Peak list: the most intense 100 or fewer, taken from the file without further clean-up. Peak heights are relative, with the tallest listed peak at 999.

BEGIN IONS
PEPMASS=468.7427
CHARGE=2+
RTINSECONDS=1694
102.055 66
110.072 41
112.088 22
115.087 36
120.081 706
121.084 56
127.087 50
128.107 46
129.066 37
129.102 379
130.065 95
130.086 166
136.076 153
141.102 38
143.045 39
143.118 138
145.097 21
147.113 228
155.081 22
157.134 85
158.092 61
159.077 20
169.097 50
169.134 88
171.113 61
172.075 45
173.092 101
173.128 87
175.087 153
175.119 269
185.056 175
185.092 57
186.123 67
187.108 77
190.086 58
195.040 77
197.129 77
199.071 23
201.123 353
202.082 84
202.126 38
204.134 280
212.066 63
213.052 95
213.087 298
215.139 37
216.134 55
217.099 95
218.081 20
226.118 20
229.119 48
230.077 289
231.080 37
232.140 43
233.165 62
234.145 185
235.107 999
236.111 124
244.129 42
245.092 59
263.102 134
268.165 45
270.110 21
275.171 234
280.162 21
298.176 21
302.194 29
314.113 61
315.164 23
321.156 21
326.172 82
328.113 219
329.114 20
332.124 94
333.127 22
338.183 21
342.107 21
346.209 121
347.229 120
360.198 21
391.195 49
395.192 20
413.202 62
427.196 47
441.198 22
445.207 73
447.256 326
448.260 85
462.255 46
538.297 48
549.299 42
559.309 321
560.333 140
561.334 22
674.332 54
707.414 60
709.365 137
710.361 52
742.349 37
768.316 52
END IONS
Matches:
1. DNFITAAGK (very high)
Chemical formula: C41H65N11O14 | Share of listed intensity explained: 33% | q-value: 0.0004 | Measured neutral mass: 935.471 Da | Stretches of unproven order: D1-N2, F3-I4
Fragment assignments:
- imm. F, 120.08
- imm. F 13C, 121.08
- y1-H2O, 129.10
- y1-NH3, 130.09
- y1, 147.11
- y2-H2O, 186.12
- y2-NH3, 187.11
- a2, 202.08
- y2, 204.13
- b2-H2O, 212.07
- b2-NH3, 213.05
- internal-TAA-H2O, 226.12
- b2, 230.08
- b2 13C, 231.08
- internal-TAA, 244.13
- y3, 275.17
- y4, 346.21
- y5, 447.26
- y5 13C, 448.26
- y7, 707.41

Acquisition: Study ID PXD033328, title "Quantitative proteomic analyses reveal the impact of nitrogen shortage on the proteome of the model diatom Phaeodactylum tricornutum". Source species: Phaeodactylum tricornutum. The study provides a reference proteome of the model diatom Phaeodactylum tricornutum under nitrogen shortage. Cells were grown for 7 days in triplicate flasks in nitrogen-rich (10N10P) or nitrate-free (00N10P) artificial seawater medium, and proteomes were compared by label-free quantitative proteomics. Sample conditions: strain: Pt1 CCMP2561; material: cells; time: 7 days. Protein cleavage by trypsin. The instrument was Q Exactive HF, and the fragmentation method was HCD.